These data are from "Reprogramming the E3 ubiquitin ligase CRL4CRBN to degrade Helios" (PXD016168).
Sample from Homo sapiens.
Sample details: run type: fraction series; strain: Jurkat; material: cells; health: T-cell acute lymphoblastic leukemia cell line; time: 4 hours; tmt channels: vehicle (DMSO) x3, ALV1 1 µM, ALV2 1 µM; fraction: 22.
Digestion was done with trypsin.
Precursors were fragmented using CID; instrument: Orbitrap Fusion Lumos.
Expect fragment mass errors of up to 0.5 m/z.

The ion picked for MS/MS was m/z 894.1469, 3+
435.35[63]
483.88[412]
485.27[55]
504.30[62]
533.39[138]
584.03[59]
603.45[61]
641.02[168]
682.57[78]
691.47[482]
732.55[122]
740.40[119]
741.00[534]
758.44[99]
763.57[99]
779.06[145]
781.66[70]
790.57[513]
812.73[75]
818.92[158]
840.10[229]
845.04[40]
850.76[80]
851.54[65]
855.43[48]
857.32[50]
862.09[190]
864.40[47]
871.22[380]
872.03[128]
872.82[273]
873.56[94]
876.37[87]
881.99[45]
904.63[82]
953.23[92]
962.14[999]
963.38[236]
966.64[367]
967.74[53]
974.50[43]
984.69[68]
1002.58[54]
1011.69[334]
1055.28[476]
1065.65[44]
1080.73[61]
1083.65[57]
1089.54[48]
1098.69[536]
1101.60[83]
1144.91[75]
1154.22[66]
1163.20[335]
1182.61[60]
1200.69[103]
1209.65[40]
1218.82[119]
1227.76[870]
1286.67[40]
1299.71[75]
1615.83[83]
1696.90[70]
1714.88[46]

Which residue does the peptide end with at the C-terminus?
The residue is lysine (K).

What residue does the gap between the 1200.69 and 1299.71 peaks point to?
Between the peaks lies a gap of 99.02, matching valine (V), for which the residue mass is 99.07.

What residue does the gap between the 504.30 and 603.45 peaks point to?
A gap of 99.15 fits valine (V), residue mass 99.07.

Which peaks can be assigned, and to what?
mz,ion
504.30,y2+
603.45,y3+
732.55,y4+
435.35,y5++
966.64,y6+
483.88,y6++
1065.65,y7+
533.39,y7++
584.03,y8++
641.02,y9++
691.47,y10++
741.00,y11++
790.57,y12++
840.10,y13++
904.63,y14++
962.14,y15++
1011.69,y16++
1055.28,y17++
1098.69,y18++
1163.20,y19++
1227.76,y20++
818.92,y20+++
485.27,b4+
758.44,b7+
873.56,b8+
1002.58,b9+
1101.60,b10+
1200.69,b11+
1299.71,b12+
1615.83,b15+
1714.88,b16+
781.66,y12-H2O++
953.23,y15-H2O++
1154.22,y19-H2O++
1218.82,y20-H2O++
850.76,y21-H2O+++
740.40,b7-H2O+
855.43,b8-H2O+
1083.65,b10-H2O+
1182.61,b11-H2O+
1696.90,b16-H2O+
974.50,a9+
967.74,y6+ isotope

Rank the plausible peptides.
LIEESSVDEVVVTNTVPHEVQK[TMT6plex] (99%)

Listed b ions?
b4, b7, b8, b9, b10, b11, b12, b15 and b16.